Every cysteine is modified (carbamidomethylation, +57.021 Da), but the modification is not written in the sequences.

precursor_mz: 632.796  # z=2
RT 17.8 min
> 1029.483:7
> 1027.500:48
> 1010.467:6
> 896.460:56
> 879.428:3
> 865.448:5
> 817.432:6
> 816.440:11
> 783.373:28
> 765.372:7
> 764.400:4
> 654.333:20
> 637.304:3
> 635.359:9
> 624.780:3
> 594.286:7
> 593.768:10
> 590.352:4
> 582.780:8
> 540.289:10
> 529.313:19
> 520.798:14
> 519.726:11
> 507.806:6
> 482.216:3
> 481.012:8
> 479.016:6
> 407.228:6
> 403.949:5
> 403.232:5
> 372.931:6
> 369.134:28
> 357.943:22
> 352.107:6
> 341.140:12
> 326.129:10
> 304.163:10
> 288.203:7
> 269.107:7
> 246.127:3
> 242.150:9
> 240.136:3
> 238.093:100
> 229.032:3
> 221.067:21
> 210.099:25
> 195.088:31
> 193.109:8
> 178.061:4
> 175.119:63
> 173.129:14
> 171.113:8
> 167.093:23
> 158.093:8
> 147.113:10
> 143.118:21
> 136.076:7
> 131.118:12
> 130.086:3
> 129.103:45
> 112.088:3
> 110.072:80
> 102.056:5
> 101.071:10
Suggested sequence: (+43.01)-GHMLENHVER (prob. 0.99)
Modified residues: carbamylation on the N-terminus; Chemical formula: C51H81N19O17S; Calculated monoisotopic mass: 1263.5779 Da; Explained intensity: 56%; Source protein: Inter-alpha-trypsin inhibitor heavy chain H1 (ITIH1, P19827); Residues: 555-564; Stretches of unproven order: none
Assigned peaks: 238.093 = b2; 110.072 = imm(H); 175.119 = y1; 896.460 = y7; 1027.500 = y8; 783.373 = y6; 369.134 = b3; 210.099 = a2; 654.333 = y5; 341.140 = a3; 304.163 = y2; 540.289 = y4; 158.093 = y1-NH3; 582.780 = y9^2; 269.107 = HM internal; 765.372 = y6-H2O; 1010.467 = y8-NH3; 102.056 = imm(E); 403.232 = y3; 112.088 = imm(R-NH3); 637.304 = y5-NH3; 482.216 = b4; 879.428 = y7-NH3

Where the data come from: The sample is from Homo sapiens. Experimental condition: material: lung tissue; clinical group: adjacent non-tumor lung; method: label-free LC-MS/MS, Q Exactive, basic reversed-phase fractionation; fraction: bRPLC fraction 02. Protease for the digest: trypsin. Fragmented using HCD.